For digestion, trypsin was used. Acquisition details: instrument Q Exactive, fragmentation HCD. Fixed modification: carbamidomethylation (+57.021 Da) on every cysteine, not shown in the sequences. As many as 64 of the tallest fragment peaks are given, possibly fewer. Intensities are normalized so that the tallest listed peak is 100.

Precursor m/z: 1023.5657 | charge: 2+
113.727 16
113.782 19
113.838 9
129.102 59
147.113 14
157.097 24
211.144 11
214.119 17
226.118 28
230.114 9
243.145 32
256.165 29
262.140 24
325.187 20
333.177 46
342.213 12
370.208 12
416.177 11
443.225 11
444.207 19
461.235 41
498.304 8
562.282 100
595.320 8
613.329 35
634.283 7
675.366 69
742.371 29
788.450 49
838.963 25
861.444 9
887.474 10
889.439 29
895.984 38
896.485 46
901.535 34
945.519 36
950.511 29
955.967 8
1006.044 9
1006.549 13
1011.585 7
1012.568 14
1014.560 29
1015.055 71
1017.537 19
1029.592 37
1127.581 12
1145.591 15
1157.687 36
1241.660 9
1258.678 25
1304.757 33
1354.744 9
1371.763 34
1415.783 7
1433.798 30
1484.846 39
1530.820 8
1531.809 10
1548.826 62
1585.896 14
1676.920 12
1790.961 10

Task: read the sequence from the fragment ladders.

The precursor m/z of 1023.5657 at charge 2+ translates to a neutral mass of 2045.117 Da.

y ladder, read from the C-terminal end, beginning with water plus a proton (19.018):
y1 147.113: +128.095 = K
y2 262.140: +115.027 = D
y3 333.177: +71.037 = A
y4 461.235: +128.058 = Q
y5 562.282: +101.047 = T
y6 675.366: +113.084 = L/I
y7 788.450: +113.084 = L/I
y8 901.535: +113.085 = L/I
y9 1029.592: +128.057 = Q
y10 1157.687: +128.095 = K
y11 1304.757: +147.070 = F
y12 1433.798: +129.041 = E
y13 1548.826: +115.028 = D
y14 1676.920: +128.094 = K
y15 1790.961: +114.041 = N
MH+ exceeds the last y ion by 255.16, corresponding to possibly R + V

b series, read from the N-terminus, beginning at a proton (1.007):
b(n) 157.097: +156.090 = possibly R, or G + V
b(n) 256.165: +99.068 = V
b(n) 370.208: +114.043 = N
b(n) 498.304: +128.096 = K
b(n) 613.329: +115.025 = D
b(n) 742.371: +129.042 = E
b(n) 889.439: +147.068 = F
b(n) 1017.537: +128.098 = K
b(n) 1145.591: +128.054 = Q
b(n) 1258.678: +113.087 = L/I
b(n) 1371.763: +113.085 = L/I
b(n) 1484.846: +113.083 = L/I
b(n) 1585.896: +101.050 = T

Partial sequence: <gap 156.090>VNKDEFKQLLLTQADK. Mass does not tell L from I, so L stands for either.

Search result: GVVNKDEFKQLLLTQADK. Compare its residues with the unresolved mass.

The gap of 156.090 is GV, calculated 156.090.
Its calculated mass is 2045.116 Da, and the precursor gives 2045.117.

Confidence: confident
Labelled peaks: 562.282 -> y5, 1015.055 -> p-17^2, 675.366 -> y6, 1548.826 -> y13, 129.102 -> a2, 788.450 -> y7, 896.485 -> y15^2 iso1, 333.177 -> y3, 461.235 -> y4, 1484.846 -> b13, 895.984 -> y15^2, 1029.592 -> y9, 945.519 -> y16^2, 1157.687 -> y10, 613.329 -> b6, 901.535 -> y8, 1371.763 -> b12, 1304.757 -> y11, 243.145 -> int NK, 1433.798 -> y12, 1014.560 -> p-18^2, 950.511 -> b17^2, 889.439 -> b8, 742.371 -> b7, 256.165 -> b3, 838.963 -> y14^2, 1258.678 -> b11, 262.140 -> y2, 157.097 -> b2, 444.207 -> y4-17, 1017.537 -> b9, 214.119 -> int VN, 1145.591 -> b10, 1012.568 -> y9-17, 147.113 -> y1, 1585.896 -> b14, 370.208 -> b4, 1127.581 -> b10-18, 342.213 -> a4, 1676.920 -> y14, 443.225 -> y4-18, 416.177 -> int TQAD, 1790.961 -> y15, 1531.809 -> y13-17, 887.474 -> y15-17^2, 230.114 -> int TQ, 1354.744 -> b12-17, 1241.660 -> b11-17, 861.444 -> a8, 595.320 -> b6-18, 1530.820 -> y13-18, 498.304 -> b5, 1415.783 -> y12-18, 1011.585 -> y9-18